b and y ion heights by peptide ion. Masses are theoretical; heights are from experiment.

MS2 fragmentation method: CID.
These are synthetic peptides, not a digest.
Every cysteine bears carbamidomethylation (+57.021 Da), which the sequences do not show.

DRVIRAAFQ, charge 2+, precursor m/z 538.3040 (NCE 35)
272.135 : 2.0 "b2"
294.145 : 3.0 "y2"
320.698 : 2.0 "b5++"
391.735 : 2.0 "b7++"
465.269 : 7.0 "b8++"
480.791 : 100.0 "y8++"
592.320 : 2.0 "y5"
705.404 : 3.0 "y6"
804.473 : 7.0 "y7"

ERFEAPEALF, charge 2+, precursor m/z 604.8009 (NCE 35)
279.170 : 4.0 "y2"
465.719 : 20.0 "b8++"
522.261 : 100.0 "b9++"
562.262 : 2.0 "b4"
576.303 : 11.0 "y5"
633.299 : 11.0 "b5"
647.340 : 2.0 "y6"
859.394 : 2.0 "b7"
930.432 : 16.0 "b8"
1043.516 : 8.0 "b9"

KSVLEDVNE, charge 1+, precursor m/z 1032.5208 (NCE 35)
428.287 : 8.0 "b4"
476.199 : 2.0 "y4"
557.329 : 27.0 "b5"
605.241 : 2.0 "y5"
672.356 : 58.0 "b6"
718.325 : 9.0 "y6"
771.425 : 100.0 "b7"
817.394 : 4.0 "y7"
885.468 : 51.0 "b8"
904.426 : 5.0 "y8"